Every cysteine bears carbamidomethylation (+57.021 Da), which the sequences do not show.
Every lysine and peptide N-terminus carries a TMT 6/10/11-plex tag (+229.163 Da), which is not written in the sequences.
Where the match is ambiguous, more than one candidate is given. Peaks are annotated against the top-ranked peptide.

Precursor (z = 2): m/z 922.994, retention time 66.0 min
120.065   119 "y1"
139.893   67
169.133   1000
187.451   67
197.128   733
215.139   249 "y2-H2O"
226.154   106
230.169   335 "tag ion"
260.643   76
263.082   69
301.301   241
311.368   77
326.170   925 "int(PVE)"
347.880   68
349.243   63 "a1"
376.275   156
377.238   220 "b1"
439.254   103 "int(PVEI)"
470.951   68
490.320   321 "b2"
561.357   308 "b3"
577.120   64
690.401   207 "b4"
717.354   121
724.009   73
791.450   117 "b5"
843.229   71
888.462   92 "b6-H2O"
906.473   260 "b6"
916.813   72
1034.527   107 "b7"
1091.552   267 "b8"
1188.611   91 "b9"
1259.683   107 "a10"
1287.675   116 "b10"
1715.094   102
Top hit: FLAETDQGPVPVEIT
Reliability: secure, 99%
Calculated monoisotopic mass: 1843.9770 Da
Share of listed intensity explained: 55%
Bond coverage: 11 of 14
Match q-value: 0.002
Precursor neutral mass: 1843.973 Da
Cleavage: one end was not made by the enzyme

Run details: Cleavage enzyme: trypsin.